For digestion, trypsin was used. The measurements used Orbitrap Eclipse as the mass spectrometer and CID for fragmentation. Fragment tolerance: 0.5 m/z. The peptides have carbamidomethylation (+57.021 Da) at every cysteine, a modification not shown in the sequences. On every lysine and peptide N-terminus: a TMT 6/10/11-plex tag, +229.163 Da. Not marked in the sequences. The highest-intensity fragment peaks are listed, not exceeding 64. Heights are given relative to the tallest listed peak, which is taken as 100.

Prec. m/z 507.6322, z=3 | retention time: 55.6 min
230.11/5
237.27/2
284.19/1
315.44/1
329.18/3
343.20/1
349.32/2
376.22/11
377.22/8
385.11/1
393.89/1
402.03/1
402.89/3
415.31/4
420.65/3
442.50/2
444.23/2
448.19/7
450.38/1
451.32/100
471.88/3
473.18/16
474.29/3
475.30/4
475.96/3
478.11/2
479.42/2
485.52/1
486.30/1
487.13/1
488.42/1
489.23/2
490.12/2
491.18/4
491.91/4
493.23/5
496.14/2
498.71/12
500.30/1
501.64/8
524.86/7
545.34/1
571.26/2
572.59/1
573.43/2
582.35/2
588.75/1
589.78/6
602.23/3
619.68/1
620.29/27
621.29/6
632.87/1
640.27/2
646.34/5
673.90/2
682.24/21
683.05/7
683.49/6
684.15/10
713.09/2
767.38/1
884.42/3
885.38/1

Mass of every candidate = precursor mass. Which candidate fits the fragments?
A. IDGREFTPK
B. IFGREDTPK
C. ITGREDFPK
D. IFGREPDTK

C
b and y ions with a match: 8 for A, 9 for B, 13 for C and 5 for D.

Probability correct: 99%
Ions assigned: 329.18: b4^2, 376.22: y1, 444.23: b2, 451.32: b6^2, 473.18: y2, 474.29: y2 isotope, 524.86: b7^2, 589.78: y8^2, 620.29: y3, 621.29: y3 isotope